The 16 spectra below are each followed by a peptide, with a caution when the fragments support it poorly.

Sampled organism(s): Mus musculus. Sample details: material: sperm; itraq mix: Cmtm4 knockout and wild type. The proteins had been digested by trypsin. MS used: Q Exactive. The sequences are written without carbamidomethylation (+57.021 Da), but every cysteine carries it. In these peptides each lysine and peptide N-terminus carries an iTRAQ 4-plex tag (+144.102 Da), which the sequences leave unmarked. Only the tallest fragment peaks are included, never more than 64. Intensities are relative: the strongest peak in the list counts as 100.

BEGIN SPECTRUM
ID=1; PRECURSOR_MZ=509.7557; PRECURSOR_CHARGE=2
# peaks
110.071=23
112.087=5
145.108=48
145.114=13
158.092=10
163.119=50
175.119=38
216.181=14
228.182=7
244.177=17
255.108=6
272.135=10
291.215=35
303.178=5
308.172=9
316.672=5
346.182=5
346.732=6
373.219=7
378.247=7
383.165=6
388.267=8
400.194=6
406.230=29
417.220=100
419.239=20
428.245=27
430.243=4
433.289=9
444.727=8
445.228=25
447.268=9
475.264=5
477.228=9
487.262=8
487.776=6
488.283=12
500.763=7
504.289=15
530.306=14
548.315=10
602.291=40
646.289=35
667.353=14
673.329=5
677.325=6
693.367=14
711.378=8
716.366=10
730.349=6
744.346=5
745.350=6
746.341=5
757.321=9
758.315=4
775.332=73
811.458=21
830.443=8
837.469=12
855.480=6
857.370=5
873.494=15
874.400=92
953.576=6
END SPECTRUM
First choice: VEGGDAGNR
Confidence in the match: 0.99
PTMs: only the fixed ones
Formula: C37[13C]3H67N14[15N]O16
Precursor mass error: +0.7 ppm
Source protein: Large ribosomal subunit protein uL30 (Rpl7, P14148)
Position in protein: 250-258
What each peak is:
* 417.220 = y4
* 775.332 = y8
* 145.108 = tag ion
* 602.291 = b5
* 175.119 = y1
* 646.289 = y7
* 244.177 = b1
* 216.181 = a1
* 158.092 = y1-NH3
* 272.135 = y2-NH3
* 757.321 = y8-H2O
* 487.262 = b4
* 373.219 = b2
* 730.349 = b7
* 400.194 = y4-NH3
* 673.329 = b6
* 346.182 = y3
* 112.087 = immonium R-NH3
* 430.243 = b3

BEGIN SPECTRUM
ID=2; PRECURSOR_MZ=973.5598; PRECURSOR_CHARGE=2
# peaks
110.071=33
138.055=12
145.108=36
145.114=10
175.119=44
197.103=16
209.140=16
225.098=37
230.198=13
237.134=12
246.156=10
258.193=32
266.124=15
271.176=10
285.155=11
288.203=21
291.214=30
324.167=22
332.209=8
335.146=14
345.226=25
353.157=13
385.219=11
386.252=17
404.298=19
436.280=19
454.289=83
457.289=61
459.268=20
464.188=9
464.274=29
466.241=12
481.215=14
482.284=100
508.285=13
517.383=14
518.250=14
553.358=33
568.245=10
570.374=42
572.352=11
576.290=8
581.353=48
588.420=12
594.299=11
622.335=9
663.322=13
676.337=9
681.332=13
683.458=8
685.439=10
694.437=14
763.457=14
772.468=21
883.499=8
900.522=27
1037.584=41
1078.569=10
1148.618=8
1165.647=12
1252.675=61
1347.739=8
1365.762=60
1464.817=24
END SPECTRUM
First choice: LSHVISQHQSLLGNIR
Confidence in the match: 0.99
PTMs: only the fixed ones
Formula: C82[13C]3H144N27[15N]O24
Precursor mass error: +3.7 ppm
Source protein: ATP synthase F(1) complex subunit alpha, mitochondrial (Atp5f1a, Q03265)
Position in protein: 512-527
What each peak is:
* 482.284 = b3
* 454.289 = a3
* 1252.675 = y11
* 1365.762 = y12
* 581.353 = b4
* 175.119 = y1
* 1037.584 = y9
* 225.098 = SH internal
* 145.108 = tag ion
* 553.358 = a4
* 110.071 = immonium H
* 258.193 = b1
* 464.274 = b3-H2O
* 900.522 = y8
* 345.226 = b2
* 1464.817 = y13
* 324.167 = SHV internal
* 772.468 = y7
* 288.203 = y2
* 459.268 = y4
* 209.140 = HV-CO internal
* 197.103 = SH-CO internal
* 266.124 = QH internal
* 481.215 = SQHQ internal
* 763.457 = b6-H2O
* 335.146 = SQH-H2O internal
* 694.437 = b5
* 230.198 = a1
* 353.157 = SQH internal
* 1165.647 = y10
* 237.134 = HV internal
* 466.241 = ISQH internal
* 572.352 = y5
* 285.155 = LGN internal
* 385.219 = y3-NH3
* 685.439 = y6
* 271.176 = y2-NH3
* 622.335 = b10-H2O(2+)
* 883.499 = y8-NH3
* 1148.618 = y10-NH3
* 1347.739 = y12-H2O

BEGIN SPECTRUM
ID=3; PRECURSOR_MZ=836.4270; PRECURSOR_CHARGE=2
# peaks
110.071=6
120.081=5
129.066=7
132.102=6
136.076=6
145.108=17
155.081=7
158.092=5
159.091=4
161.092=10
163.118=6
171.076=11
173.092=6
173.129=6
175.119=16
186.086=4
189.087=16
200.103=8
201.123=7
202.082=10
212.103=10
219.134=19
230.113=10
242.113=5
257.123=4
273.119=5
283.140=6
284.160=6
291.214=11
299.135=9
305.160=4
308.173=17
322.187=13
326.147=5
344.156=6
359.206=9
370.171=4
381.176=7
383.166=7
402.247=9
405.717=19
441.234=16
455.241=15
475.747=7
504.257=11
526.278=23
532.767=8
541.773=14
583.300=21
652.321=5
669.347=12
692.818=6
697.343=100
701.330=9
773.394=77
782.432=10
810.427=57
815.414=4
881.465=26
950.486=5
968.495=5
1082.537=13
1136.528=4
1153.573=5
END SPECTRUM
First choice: YFAGNLASGGAAGATSL
Confidence in the match: 0.99
PTMs: only the fixed ones
Formula: C71[13C]3H114N19[15N]O24
Precursor mass error: +0.5 ppm
What each peak is:
* 697.343 = b5
* 810.427 = b6
* 881.465 = b7
* 526.278 = b3
* 583.300 = b4
* 219.134 = y2
* 308.173 = b1
* 145.108 = tag ion
* 189.087 = TS internal
* 455.241 = b2
* 1082.537 = b10
* 669.347 = a5
* 171.076 = TS-H2O internal
* 161.092 = TS-CO internal
* 230.113 = GAT internal
* 202.082 = SGG internal
* 212.103 = GAT-H2O internal
* 782.432 = a6
* 200.103 = GAA internal
* 129.066 = AG internal
* 201.123 = y2-H2O
* 155.081 = AT-H2O internal
* 173.092 = AT internal
* 136.076 = immonium Y
* 132.102 = y1
* 120.081 = immonium F
* 273.119 = ASGG internal
* 950.486 = b8-H2O
* 1153.573 = b11
* 968.495 = b8
* 186.086 = GGA internal
* 257.123 = GGAA internal

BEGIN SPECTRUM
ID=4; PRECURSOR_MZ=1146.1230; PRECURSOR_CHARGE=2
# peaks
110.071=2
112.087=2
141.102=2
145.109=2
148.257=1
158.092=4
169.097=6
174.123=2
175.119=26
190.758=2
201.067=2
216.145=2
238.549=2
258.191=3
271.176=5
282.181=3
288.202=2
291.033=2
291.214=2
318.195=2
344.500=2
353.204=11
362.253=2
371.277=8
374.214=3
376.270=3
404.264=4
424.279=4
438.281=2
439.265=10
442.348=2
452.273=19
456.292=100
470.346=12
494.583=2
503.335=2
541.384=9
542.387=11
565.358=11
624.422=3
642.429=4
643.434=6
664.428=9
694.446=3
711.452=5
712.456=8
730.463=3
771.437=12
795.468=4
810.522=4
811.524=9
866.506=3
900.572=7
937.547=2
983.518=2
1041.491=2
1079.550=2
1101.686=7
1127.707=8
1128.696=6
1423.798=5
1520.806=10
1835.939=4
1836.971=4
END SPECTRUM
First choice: AHVIVMAATNRPN[Deamidated]SIDPALR
Confidence in the match: 0.99
PTMs: deamidation on N13
Formula: C96[13C]3H167N30[15N]O29S
Precursor mass error: -1.0 ppm
Source protein: Transitional endoplasmic reticulum ATPase (Vcp, Q01853)
Position in protein: 339-358
What each peak is:
* 456.292 = y4
* 175.119 = y1
* 452.273 = b3
* 771.437 = y7
* 353.204 = b2
* 565.358 = b4
* 439.265 = y4-NH3
* 1520.806 = b13
* 664.428 = b5
* 169.097 = PA internal
* 271.176 = y2-NH3
* 158.092 = y1-NH3
* 795.468 = b6
* 424.279 = a3
* 1835.939 = b16
* 282.181 = PAL internal
* 866.506 = b7
* 438.281 = y4-H2O
* 110.071 = immonium H
* 145.109 = tag ion
* 141.102 = PA-CO internal
* 216.145 = b1
* 112.087 = immonium R-NH3
* 983.518 = y9
* 288.202 = y2
* 937.547 = b8

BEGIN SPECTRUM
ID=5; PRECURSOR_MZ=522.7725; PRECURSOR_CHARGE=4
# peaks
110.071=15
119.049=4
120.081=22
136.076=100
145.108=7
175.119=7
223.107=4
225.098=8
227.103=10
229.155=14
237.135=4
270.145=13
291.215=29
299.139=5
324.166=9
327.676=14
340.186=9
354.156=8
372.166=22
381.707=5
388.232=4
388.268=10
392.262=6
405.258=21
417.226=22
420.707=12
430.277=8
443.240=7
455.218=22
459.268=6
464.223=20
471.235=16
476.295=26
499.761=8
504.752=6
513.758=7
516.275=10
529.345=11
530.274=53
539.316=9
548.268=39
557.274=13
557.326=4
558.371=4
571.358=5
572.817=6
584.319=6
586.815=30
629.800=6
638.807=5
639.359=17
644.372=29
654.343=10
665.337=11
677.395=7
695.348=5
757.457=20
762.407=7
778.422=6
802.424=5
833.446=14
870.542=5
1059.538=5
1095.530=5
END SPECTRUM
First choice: RTHN[Deamidated]GESVSYLFSHVPL
Confidence in the match: 0.99
PTMs: deamidation on N4
Formula: C91[13C]3H142N25[15N]O28
Precursor mass error: +2.4 ppm
What each peak is:
* 136.076 = immonium Y
* 548.268 = b9-H2O(2+)
* 372.166 = FSH internal
* 120.081 = immonium F
* 455.218 = b7-H2O(2+)
* 464.223 = b7(2+)
* 471.235 = FSHV internal
* 110.071 = immonium H
* 327.676 = b4(2+)
* 229.155 = y2
* 557.274 = b9(2+)
* 420.707 = b6(2+)
* 654.343 = b4
* 324.166 = SHV internal
* 539.316 = b3
* 354.156 = FSH-H2O internal
* 145.108 = tag ion
* 513.758 = b8(2+)
* 629.800 = b10-H2O(2+)
* 504.752 = b8-H2O(2+)
* 638.807 = b10(2+)
* 1095.530 = b9-H2O
* 695.348 = b11(2+)

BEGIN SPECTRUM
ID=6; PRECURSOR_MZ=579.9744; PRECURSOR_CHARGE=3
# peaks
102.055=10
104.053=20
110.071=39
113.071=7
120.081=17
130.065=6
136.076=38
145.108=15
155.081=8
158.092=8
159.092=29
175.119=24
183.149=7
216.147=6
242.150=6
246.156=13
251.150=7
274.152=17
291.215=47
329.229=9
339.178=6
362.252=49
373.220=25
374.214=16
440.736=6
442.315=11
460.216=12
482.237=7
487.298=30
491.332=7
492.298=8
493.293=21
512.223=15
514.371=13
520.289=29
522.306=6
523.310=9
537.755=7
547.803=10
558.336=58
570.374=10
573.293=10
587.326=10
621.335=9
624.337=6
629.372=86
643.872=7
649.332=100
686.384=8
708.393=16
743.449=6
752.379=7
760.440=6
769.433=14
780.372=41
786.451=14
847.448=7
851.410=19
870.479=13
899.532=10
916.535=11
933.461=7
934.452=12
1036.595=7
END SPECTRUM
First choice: EVFEMATRAALQAR isolated at M+1
Confidence in the match: 0.90
PTMs: only the fixed ones
Formula: C72[13C]3H125N22[15N]O22S
Source protein: Transforming protein RhoA (Rhoa, Q9QUI0)
Position in protein: 169-182
What each peak is:
* 649.332 = b4
* 629.372 = y6
* 558.336 = y5
* 780.372 = b5
* 487.298 = y4
* 520.289 = b3
* 373.220 = b2
* 175.119 = y1
* 104.053 = immonium M
* 851.410 = b6
* 274.152 = b1
* 120.081 = immonium F
* 374.214 = y3
* 145.108 = tag ion
* 246.156 = y2
* 934.452 = b7-H2O
* 102.055 = immonium E
* 621.335 = a4
* 492.298 = a3
* 158.092 = y1-NH3
* 752.379 = a5
* 242.150 = LQ internal

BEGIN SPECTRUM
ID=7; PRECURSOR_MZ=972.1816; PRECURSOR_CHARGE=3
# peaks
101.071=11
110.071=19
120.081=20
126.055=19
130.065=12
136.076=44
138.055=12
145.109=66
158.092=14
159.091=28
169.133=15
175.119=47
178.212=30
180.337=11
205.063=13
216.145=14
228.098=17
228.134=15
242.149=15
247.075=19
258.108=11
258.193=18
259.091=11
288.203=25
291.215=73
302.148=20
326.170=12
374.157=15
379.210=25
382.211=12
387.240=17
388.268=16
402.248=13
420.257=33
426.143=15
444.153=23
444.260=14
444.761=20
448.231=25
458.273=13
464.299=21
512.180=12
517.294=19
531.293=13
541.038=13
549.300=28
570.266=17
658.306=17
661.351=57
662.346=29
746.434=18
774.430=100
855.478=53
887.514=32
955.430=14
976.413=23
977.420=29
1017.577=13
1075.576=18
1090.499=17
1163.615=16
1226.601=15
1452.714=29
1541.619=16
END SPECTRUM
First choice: IVCSGLLQASSSNLISGSVM[Oxidation]SIEEK isolated at M+1
Confidence in the match: 0.85
PTMs: oxidation on M20
Formula: C117[13C]6H213N31[15N]2O43S2
Source protein: Prenylcysteine oxidase 1 (Pcyox1, Q9CQF9)
Position in protein: 256-280
What each peak is:
* 774.430 = b6
* 291.215 = y1
* 145.109 = tag ion
* 661.351 = b5
* 420.257 = y2
* 887.514 = b7
* 549.300 = y3
* 517.294 = b3
* 746.434 = a6
* 1075.576 = y9-CH4SO
* 258.193 = b1
* 1226.601 = y10
* 402.248 = y2-H2O
* 531.293 = y3-H2O
* 101.071 = immonium Q

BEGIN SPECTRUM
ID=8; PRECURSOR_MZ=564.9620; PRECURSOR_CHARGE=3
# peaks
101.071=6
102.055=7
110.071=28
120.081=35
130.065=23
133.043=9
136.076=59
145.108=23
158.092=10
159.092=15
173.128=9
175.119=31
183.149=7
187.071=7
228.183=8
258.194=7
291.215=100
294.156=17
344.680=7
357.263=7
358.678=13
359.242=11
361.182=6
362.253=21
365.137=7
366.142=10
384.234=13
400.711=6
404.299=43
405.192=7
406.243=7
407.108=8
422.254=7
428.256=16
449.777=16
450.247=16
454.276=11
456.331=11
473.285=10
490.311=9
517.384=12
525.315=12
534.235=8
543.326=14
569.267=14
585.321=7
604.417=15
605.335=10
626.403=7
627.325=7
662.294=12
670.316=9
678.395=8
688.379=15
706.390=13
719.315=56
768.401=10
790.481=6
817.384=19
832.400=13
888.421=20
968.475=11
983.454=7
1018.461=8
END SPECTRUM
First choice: ITPSYVAFTPE[Dehydrated]GER
Confidence in the match: 0.75
Lower-ranked matches: ITPSYVAFT[Dehydrated]PEGER - 0.10; ITPSYVAFTPEGE[Dehydrated]R - 0.05
The site of the modification is ambiguous.
Source protein: Endoplasmic reticulum chaperone BiP (Hspa5, P20029)
Position in protein: 62-75
What each peak is, taking the likeliest candidate:
* 136.076 = immonium Y
* 120.081 = immonium F
* 175.119 = y1
* 145.108 = tag ion
* 888.421 = y8
* 817.384 = y7
* 688.379 = b5-H2O
* 569.267 = y5
* 543.326 = b4
* 706.390 = b5
* 525.315 = b4-H2O
* 359.242 = b2
* 158.092 = y1-NH3
* 670.316 = y6
* 678.395 = a5
* 102.055 = immonium E
* 258.194 = b1
* 361.182 = y3

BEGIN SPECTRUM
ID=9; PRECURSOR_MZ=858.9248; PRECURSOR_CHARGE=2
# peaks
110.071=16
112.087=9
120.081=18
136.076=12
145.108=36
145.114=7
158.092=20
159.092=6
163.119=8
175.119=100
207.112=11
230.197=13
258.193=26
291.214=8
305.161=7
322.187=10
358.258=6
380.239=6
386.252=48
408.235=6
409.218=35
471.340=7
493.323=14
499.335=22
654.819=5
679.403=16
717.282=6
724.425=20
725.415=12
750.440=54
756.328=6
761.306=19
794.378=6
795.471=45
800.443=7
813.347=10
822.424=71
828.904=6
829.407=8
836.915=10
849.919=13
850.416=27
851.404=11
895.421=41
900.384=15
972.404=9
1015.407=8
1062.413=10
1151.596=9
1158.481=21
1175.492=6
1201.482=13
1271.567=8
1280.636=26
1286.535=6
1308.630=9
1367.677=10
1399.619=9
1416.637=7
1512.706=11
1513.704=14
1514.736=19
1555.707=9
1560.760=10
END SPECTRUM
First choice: LQIWDTAGQESFR + a sodium ion in place of a proton (+21.982 Da) (site open)
Confidence in the match: 0.90
What each peak is:
* 175.119 = y1
* 822.424 = b5
* 386.252 = b2
* 895.421 = y8
* 145.108 = tag ion
* 409.218 = y3
* 850.416 = precursor-NH3(2+)
* 258.193 = b1
* 1280.636 = a10
* 499.335 = b3
* 158.092 = y1-NH3
* 120.081 = immonium F
* 849.919 = precursor-H2O(2+)
* 1201.482 = y10-NH3
* 230.197 = a1
* 322.187 = y2
* 1308.630 = b10
* 112.087 = immonium R-NH3
* 1015.407 = y9-NH3
* 471.340 = a3
* 305.161 = y2-NH3
* 794.378 = y7
* 358.258 = a2
* 159.092 = immonium W

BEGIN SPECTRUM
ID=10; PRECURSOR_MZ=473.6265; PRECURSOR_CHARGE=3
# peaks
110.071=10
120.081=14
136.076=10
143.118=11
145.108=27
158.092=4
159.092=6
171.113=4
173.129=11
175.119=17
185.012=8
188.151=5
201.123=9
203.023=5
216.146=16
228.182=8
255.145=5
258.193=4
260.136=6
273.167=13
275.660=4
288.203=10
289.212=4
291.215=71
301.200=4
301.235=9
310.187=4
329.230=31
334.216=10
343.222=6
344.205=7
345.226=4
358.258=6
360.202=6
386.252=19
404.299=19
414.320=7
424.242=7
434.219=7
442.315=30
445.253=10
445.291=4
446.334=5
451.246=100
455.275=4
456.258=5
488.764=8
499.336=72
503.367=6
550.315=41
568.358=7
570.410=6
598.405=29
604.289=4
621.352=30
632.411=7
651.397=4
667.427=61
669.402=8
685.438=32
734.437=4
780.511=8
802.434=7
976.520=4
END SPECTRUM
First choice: AILGVSLAVCK
Confidence in the match: 0.99
PTMs: only the fixed ones
Formula: C58[13C]6H115N15[15N]2O16S
Precursor mass error: +0.4 ppm
What each peak is:
* 451.246 = y2
* 499.336 = b4
* 291.215 = y1
* 667.427 = b6-H2O
* 550.315 = y3
* 685.438 = b6
* 329.230 = b2
* 621.352 = y4
* 442.315 = b3
* 598.405 = b5
* 145.108 = tag ion
* 216.146 = b1
* 173.129 = SL-CO internal
* 143.118 = LG-CO internal
* 201.123 = SL internal
* 301.235 = a2
* 780.511 = b7-H2O
* 434.219 = y2-NH3
* 414.320 = a3
* 570.410 = a5
* 188.151 = a1
* 275.660 = y3(2+)
* 171.113 = LG internal
* 734.437 = y5

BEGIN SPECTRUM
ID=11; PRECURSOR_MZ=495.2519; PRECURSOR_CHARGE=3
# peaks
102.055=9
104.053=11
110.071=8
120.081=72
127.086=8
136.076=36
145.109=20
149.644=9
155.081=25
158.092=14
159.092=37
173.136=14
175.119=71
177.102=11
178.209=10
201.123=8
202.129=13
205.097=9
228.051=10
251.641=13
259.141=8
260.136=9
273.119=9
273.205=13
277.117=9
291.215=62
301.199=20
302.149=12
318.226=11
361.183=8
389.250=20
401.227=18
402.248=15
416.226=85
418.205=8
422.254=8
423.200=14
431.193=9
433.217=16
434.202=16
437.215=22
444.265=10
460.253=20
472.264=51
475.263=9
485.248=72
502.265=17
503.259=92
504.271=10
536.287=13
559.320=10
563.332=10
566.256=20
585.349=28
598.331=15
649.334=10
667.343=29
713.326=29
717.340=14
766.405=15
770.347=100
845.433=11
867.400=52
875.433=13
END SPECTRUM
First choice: GVDSIPGFEFDR isolated at M+1
Confidence in the match: 0.99
PTMs: only the fixed ones
Formula: C64[13C]3H99N16[15N]O21
Source protein: Aminopeptidase B (Rnpep, Q8VCT3)
Position in protein: 470-481
What each peak is:
* 770.347 = y6
* 503.259 = b4
* 416.226 = b3
* 120.081 = immonium F
* 485.248 = b4-H2O
* 175.119 = y1
* 867.400 = y7
* 713.326 = y5
* 155.081 = PG internal
* 437.215 = y3
* 301.199 = b2
* 145.109 = tag ion
* 566.256 = y4
* 434.202 = y7(2+)
* 598.331 = b5-H2O
* 158.092 = y1-NH3
* 202.129 = b1
* 273.205 = a2
* 302.149 = PGF internal
* 177.102 = GF-CO internal
* 475.263 = a4
* 277.117 = FE internal
* 205.097 = GF internal
* 273.119 = y2-NH3
* 431.193 = PGFE internal
* 102.055 = immonium E
* 201.123 = SI internal
* 127.086 = PG-CO internal

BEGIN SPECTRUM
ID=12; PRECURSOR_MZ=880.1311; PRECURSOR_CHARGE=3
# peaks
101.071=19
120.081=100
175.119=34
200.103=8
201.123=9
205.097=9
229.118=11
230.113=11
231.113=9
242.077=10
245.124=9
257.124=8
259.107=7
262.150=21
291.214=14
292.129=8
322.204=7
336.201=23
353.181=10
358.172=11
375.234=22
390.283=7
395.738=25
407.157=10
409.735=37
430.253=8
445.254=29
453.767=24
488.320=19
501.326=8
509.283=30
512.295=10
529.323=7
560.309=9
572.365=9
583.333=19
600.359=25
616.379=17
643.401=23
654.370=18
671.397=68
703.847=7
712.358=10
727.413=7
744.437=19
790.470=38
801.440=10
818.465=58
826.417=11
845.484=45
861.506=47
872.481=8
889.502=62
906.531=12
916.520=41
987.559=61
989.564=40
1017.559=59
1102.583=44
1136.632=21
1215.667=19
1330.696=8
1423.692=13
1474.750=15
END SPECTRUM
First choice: REVAAFAQFGSDLDAATQQLLSR
Confidence in the match: 0.99
PTMs: only the fixed ones
Formula: C112[13C]3H184N33[15N]O37
Precursor mass error: +3.1 ppm
Source protein: ATP synthase F(1) complex subunit alpha, mitochondrial (Atp5f1a, Q03265)
Position in protein: 441-463
What each peak is:
* 120.081 = immonium F
* 671.397 = b5
* 889.502 = b7
* 987.559 = y9
* 1017.559 = b8
* 818.465 = b6
* 861.506 = a7
* 845.484 = y7
* 1102.583 = y10
* 916.520 = y8
* 989.564 = a8
* 790.470 = a6
* 409.735 = b6(2+)
* 175.119 = y1
* 509.283 = b8(2+)
* 445.254 = b7(2+)
* 600.359 = b4
* 336.201 = b5(2+)
* 643.401 = a5
* 375.234 = y3
* 262.150 = y2
* 583.333 = b4-NH3
* 101.071 = immonium Q
* 744.437 = y6
* 488.320 = y4
* 1215.667 = y11
* 654.370 = b5-NH3
* 616.379 = y5
* 1474.750 = y14
* 230.113 = TQ internal
* 358.172 = TQQ internal
* 229.118 = EV internal
* 826.417 = b14(2+)
* 512.295 = b3-NH3
* 801.440 = b6-NH3
* 712.358 = b12(2+)
* 407.157 = FGSD internal
* 572.365 = a4
* 205.097 = FG internal
* 245.124 = y2-NH3
* 201.123 = LS internal
* 200.103 = AQ internal
* 257.124 = QQ internal
* 430.253 = b2
* 501.326 = a3
* 1330.696 = y12
* 872.481 = b7-NH3
* 292.129 = FGS internal
* 727.413 = y6-NH3
* 529.323 = b3
* 703.847 = b12-NH3(2+)

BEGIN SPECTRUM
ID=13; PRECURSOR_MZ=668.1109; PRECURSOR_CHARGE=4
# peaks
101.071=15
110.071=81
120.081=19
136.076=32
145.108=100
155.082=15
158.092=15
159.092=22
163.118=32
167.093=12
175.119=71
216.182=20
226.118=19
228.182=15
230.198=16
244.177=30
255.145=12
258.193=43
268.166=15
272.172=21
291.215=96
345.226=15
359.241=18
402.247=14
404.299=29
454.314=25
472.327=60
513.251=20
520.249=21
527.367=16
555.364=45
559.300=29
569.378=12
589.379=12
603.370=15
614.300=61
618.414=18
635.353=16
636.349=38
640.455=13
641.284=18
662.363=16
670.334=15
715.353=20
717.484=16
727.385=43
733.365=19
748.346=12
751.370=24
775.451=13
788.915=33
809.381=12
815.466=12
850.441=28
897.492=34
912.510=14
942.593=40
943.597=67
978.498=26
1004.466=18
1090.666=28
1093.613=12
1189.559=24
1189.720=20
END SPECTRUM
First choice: IWN[Deamidated]SSLQSNKEPVGILTSNHR
Confidence in the match: 0.98
PTMs: deamidation on N3
Formula: C111[13C]6H189N33[15N]2O36
Precursor mass error: -1.2 ppm
Source protein: Carnitine O-acetyltransferase (Crat, P47934)
Position in protein: 236-256
What each peak is:
* 145.108 = tag ion
* 110.071 = immonium H
* 175.119 = y1
* 614.300 = y5
* 258.193 = b1
* 727.385 = y6
* 897.492 = y8
* 788.915 = b11(2+)
* 559.300 = b3
* 159.092 = immonium W
* 513.251 = y4
* 715.353 = b5-H2O
* 733.365 = b5
* 230.198 = a1
* 158.092 = y1-NH3
* 101.071 = immonium Q
* 1093.613 = y10

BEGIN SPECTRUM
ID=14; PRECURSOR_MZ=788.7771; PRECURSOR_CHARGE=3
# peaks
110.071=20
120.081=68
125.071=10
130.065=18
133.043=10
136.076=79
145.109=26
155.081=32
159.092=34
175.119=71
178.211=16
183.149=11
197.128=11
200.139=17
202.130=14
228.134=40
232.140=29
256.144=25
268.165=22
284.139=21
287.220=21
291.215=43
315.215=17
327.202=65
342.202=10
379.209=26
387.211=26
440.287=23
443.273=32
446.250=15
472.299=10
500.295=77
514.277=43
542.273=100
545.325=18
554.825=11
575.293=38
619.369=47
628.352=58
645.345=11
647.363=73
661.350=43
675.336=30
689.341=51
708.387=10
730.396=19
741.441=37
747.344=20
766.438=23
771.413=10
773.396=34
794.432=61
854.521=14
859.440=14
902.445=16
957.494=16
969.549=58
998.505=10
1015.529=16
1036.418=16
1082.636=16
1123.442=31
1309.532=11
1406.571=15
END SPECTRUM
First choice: GANIQLLDLPGIIEGAAQGR[Deamidated]GR
Confidence in the match: 0.85
Lower-ranked matches: GANIQLLDLPGIIEGAAQ[Deamidated]GRGR - 0.05
The site of the modification is ambiguous.
PTMs: citrullination on R20
Formula: C99[13C]3H174N31[15N]O32
Precursor mass error: +2.2 ppm
Source protein: Developmentally-regulated GTP-binding protein 2 (Drg2, Q9QXB9)
Position in protein: 108-129
What each peak is, taking the likeliest candidate:
* 500.295 = b4
* 175.119 = y1
* 628.352 = b5
* 969.549 = b8
* 741.441 = b6
* 773.396 = y8
* 232.140 = y2
* 387.211 = b3
* 145.109 = tag ion
* 268.165 = LPG internal
* 1082.636 = b9
* 1015.529 = y10
* 902.445 = y9
* 446.250 = y4
* 202.130 = b1
* 854.521 = b7
* 645.345 = y6
* 998.505 = y10-NH3
* 472.299 = a4
* 342.202 = LLD internal

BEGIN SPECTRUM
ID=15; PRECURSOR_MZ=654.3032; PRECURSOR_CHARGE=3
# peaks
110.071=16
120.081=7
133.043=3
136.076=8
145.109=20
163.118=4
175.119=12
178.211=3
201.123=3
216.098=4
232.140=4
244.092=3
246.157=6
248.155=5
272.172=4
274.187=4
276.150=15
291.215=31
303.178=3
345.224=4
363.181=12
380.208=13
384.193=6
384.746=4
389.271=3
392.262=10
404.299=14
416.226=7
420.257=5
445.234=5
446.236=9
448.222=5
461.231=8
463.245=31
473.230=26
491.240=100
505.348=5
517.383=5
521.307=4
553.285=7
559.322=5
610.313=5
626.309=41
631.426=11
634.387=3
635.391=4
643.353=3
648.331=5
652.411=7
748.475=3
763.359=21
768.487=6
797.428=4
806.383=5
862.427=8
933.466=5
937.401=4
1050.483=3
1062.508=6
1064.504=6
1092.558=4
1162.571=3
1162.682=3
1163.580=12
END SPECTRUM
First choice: M[Oxidation]TN[Deamidated]GFSGADLTEICQR
Confidence in the match: 0.20
Lower-ranked matches: M[Oxidation]TNGFSGADLTEICQR isolated at M+1 - 0.15
The 1 Da shift has two readings: isotope or deamidation.
What each peak is, taking the likeliest candidate:
* 145.109 = tag ion
* 175.119 = y1
* 120.081 = immonium F
* 806.383 = y6
* 303.178 = y2
* 1162.571 = y10
* 133.043 = immonium C(cam)

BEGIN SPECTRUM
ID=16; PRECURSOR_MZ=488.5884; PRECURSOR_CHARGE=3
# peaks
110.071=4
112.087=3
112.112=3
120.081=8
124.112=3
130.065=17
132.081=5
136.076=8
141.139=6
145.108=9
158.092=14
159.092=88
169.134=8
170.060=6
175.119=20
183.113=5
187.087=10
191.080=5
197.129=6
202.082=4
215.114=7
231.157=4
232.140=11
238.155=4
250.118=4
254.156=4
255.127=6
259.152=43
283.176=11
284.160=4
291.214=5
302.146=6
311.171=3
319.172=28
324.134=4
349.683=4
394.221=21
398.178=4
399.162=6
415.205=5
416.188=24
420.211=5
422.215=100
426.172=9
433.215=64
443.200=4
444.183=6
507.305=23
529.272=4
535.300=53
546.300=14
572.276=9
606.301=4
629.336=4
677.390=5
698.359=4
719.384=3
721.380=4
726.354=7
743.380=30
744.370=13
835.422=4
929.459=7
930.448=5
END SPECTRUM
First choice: NYIWNT[Dehydrated]LNSGR
Confidence in the match: 0.90
PTMs: dehydration on T6
Formula: C63[13C]3H98N19[15N]O18
Precursor mass error: -0.4 ppm
Source protein: Citrate synthase (Csl, Q80X68)
Position in protein: 330-340
What each peak is:
* 422.215 = b2
* 159.092 = immonium W
* 433.215 = y4
* 535.300 = b3
* 259.152 = b1
* 743.380 = y7
* 319.172 = y3
* 416.188 = y4-NH3
* 507.305 = a3
* 394.221 = a2
* 175.119 = y1
* 158.092 = y1-NH3
* 546.300 = y5
* 232.140 = y2
* 145.108 = tag ion
* 136.076 = immonium Y
* 169.134 = T[Dehydrated]L-CO internal
* 215.114 = y2-NH3
* 726.354 = y7-NH3
* 929.459 = y8
* 197.129 = T[Dehydrated]L internal
* 302.146 = y3-NH3
* 415.205 = y4-H2O
* 629.336 = y6
* 231.157 = a1
* 721.380 = b4
* 202.082 = NS internal
* 529.272 = y5-NH3
* 835.422 = b5
* 311.171 = NT[Dehydrated]L internal
* 112.087 = immonium R-NH3